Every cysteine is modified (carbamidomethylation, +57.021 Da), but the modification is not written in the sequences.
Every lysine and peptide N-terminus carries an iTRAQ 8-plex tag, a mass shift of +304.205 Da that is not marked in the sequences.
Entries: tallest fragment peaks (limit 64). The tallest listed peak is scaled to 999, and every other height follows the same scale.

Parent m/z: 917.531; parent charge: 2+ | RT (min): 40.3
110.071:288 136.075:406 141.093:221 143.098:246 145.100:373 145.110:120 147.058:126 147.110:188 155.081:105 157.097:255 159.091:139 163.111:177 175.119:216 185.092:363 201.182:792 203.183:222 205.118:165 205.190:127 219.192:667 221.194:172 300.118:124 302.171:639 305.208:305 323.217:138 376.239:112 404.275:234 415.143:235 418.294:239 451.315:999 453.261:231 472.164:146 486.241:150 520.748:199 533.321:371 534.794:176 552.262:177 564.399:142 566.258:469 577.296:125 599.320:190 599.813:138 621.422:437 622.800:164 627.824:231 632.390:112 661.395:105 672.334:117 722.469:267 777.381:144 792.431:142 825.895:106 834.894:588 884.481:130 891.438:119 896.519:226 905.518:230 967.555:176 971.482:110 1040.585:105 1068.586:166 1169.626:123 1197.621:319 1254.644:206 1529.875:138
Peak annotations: 110.071: imm. H | 418.294: b1 | 451.315: y1 | 533.321: b2 | 564.399: y2 | 621.422: y3 | 632.390: b3 | 884.481: b5
Possible sequences:
1. IDVHDLSEGLK: 0.99
Mods: only the fixed ones | Intensity explained: 18% | Bonds covered: 7 of 10 | Species: Penaeus vannamei | Measured neutral mass: 1833.047 Da | Stretches of unproven order: H4-D5, L6-E8

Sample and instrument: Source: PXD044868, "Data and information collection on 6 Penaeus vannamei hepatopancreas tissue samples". Sample origin: Penaeus vannamei. The sample: material: hepatopancreas; treatment: white spot syndrome virus infection; time: 12 h post infection. Proteins were digested with trypsin. What were the spectra measured on? Q Exactive HF.